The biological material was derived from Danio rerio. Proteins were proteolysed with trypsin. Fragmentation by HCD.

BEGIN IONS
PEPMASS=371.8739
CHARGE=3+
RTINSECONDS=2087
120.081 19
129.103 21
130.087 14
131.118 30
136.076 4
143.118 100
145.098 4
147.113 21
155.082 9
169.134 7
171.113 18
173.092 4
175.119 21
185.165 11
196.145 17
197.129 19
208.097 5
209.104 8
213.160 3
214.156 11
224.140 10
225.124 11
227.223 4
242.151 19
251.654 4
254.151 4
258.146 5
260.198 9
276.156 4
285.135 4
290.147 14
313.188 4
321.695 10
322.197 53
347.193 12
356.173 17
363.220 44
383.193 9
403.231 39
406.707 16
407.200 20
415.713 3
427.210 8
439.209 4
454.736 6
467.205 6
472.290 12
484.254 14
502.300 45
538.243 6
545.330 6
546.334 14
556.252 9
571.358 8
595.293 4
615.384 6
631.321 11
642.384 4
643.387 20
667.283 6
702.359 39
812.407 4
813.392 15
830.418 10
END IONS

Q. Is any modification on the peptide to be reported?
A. No modification to report.

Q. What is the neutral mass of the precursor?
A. 1112.600 Da, obtained as 3 × (m/z − 1.00728).

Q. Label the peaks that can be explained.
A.
147.113: y1
276.156: y2
347.193: y3
484.254: y4
631.321: y5
702.359: y6
830.418: y7
415.713: y7^2
171.113: b2
129.103: y1-H2O
130.087: y1-NH3
258.146: y2-H2O
812.407: y7-H2O
813.392: y7-NH3
406.707: y7-H2O^2
407.200: y7-NH3^2
143.118: a2
313.188: int LQA
356.173: int AFH
427.210: int AFHA
120.081: F immonium

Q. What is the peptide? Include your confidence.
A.
1. AVLQAFHAEK [secure]

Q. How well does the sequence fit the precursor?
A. Theoretical m/z 371.8732; mass error +1.8 ppm.

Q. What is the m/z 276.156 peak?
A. That peak, m/z 276.156, is y2: the last 2 residues (EK), charge 1+.